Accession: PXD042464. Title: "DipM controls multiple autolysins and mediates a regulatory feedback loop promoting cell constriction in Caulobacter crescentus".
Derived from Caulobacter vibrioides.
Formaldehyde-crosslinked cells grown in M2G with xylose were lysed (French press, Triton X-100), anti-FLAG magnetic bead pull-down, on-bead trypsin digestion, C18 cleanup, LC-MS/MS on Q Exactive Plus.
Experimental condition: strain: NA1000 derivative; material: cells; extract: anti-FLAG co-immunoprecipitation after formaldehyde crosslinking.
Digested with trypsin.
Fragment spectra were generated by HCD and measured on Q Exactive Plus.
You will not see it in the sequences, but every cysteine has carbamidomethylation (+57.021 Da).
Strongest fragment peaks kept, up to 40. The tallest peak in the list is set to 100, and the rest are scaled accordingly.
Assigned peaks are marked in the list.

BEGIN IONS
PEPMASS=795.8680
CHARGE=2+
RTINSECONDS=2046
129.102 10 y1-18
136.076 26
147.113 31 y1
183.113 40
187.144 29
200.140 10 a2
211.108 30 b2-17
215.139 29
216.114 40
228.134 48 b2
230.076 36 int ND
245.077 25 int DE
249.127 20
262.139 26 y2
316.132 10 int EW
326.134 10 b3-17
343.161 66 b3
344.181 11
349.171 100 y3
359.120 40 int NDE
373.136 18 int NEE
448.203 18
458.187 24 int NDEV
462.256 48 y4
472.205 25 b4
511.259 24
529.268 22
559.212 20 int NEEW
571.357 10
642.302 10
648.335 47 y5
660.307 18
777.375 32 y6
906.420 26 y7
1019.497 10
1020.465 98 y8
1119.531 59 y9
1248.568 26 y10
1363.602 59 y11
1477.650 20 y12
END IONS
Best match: INDEVNEEWISDK [very high]
PTMs: none | Elemental formula: C68H103N17O27 | Calculated mass: 1589.7209 Da | Precursor mass error: +0.3 ppm | Explained intensity: 76% | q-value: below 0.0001 | Organism: Caulobacter vibrioides | Measured neutral mass: 1589.721 Da | Order not fixed by the main ion series: none